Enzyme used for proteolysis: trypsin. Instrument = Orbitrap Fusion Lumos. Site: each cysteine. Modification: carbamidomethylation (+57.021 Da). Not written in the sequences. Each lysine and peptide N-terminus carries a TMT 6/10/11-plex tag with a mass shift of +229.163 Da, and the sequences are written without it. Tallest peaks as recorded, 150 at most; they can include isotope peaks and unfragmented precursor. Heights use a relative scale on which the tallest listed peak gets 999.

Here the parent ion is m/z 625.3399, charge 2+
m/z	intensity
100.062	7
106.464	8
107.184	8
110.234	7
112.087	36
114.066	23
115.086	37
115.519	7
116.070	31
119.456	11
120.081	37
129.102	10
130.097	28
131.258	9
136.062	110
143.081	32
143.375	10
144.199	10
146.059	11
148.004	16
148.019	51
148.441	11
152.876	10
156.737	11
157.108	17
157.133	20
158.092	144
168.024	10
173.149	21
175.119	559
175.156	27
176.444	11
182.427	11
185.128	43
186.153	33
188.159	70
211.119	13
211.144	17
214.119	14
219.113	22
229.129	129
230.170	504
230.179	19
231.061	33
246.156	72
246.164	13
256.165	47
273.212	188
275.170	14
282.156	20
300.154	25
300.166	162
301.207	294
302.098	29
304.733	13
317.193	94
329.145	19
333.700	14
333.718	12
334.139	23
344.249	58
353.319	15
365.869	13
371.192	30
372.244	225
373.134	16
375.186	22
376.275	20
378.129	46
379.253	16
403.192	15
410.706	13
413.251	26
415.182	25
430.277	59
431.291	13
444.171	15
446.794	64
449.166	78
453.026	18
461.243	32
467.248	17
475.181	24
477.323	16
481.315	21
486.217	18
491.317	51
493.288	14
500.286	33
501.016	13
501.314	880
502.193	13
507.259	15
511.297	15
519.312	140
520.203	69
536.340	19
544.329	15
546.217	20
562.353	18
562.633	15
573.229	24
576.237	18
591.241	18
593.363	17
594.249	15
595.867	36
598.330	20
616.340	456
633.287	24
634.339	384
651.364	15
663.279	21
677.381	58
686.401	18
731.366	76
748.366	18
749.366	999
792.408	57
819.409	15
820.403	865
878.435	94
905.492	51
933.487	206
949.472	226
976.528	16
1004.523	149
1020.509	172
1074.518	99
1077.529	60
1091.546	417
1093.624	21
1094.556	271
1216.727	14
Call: AAFDDAIAAR 99%
Intensity explained: 74%
Bond coverage: 9 of 9
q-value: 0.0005
Measured neutral mass: 1248.665 Da
Order taken from the database: none
Peak assignments:
112.087 → immonium R-NH3
115.086 → int(AA-CO)
120.081 → immonium F
143.081 → int(AA)
157.108 → y1-H2O
157.133 → int(AI-CO)
158.092 → y1-NH3
175.119 → y1
185.128 → int(AI)
219.113 → int(AF)
229.129 → y2-NH3
230.170 → intact tag
231.061 → int(DD)
246.156 → y2
256.165 → int(AIA)
273.212 → a1
300.154 → int(DAI)
300.166 → y3-NH3
301.207 → b1
302.098 → int(DDA)
317.193 → y3
334.139 → int(AFD)
344.249 → a2
371.192 → int(DAIA)
372.244 → b2
378.129 → int(FDD)
413.251 → y4-NH3
415.182 → int(DDAI)
430.277 → y4
449.166 → int(AFDD)
491.317 → a3
501.314 → y5
519.312 → b3
598.330 → y6-H2O
616.340 → y6
634.339 → b4
731.366 → y7
749.366 → b5
792.408 → a6
820.403 → b6
878.435 → y8
905.492 → a7
933.487 → b7
949.472 → y9
976.528 → a8
1004.523 → b8